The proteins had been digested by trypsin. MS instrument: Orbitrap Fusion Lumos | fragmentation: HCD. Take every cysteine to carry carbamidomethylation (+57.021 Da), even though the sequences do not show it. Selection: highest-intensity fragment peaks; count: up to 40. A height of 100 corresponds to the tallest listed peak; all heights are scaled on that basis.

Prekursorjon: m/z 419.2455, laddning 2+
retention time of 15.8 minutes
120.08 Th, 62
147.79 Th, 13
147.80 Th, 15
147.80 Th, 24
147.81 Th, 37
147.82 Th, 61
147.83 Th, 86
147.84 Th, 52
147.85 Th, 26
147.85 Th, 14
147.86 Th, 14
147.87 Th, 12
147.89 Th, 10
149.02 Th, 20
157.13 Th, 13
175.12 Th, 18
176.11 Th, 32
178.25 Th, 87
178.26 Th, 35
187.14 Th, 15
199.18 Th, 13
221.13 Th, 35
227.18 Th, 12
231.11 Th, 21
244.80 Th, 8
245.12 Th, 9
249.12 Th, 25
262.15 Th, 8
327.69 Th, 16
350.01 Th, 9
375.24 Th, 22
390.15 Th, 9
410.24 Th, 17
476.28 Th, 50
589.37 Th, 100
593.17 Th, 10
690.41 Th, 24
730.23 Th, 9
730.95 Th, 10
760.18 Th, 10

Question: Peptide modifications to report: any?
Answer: No, nothing to report.

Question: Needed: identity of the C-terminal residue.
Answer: R, arginine.

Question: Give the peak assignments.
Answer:
y1 +R 175.12
y2 +S 262.15
y3 +I 375.24
y4 +T 476.28
y5 +L 589.37
y6 +T 690.41
b2 +FT 249.12
y2-NH3 245.12
b2-H2O 231.11
a2 221.13
parent-H2O++ 410.24
imm(F) 120.08

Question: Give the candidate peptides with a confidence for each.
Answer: FTLTISR [99%]